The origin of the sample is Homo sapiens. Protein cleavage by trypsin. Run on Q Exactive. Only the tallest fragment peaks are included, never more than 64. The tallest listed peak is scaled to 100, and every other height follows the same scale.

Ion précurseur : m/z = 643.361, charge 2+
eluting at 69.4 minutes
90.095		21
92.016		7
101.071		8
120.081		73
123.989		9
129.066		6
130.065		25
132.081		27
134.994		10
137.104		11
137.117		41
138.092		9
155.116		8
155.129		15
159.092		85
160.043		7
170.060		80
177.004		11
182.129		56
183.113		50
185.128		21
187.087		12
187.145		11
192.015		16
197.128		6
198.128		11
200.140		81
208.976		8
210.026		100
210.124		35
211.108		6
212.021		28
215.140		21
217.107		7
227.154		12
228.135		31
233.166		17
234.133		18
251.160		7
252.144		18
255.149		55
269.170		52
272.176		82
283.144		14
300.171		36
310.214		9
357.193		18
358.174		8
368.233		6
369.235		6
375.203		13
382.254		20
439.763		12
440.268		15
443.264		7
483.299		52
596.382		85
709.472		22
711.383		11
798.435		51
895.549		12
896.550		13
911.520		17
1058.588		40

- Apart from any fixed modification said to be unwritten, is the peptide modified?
  Yes. To report: a heavy SILAC label on R11.

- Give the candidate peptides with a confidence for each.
  QVFISDIALNR(+10.01)
ID confidence: confident

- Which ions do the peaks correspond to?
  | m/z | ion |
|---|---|
| 185.128 | y1 +R(+10.01) |
| 596.382 | y5 |
| 798.435 | y7 +SD |
| 911.520 | y8 +I |
| 1058.588 | y9 +F |
| 228.135 | b2 +QV |
| 375.203 | b3 +F |
| 210.124 | b2-H2O |
| 211.108 | b2-NH3 |
| 357.193 | b3-H2O |
| 358.174 | b3-NH3 |
| 101.071 | a1 |
| 200.140 | a2 |
| 120.081 | immonium F |

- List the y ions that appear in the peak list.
  y1, y5, y7, y8 and y9.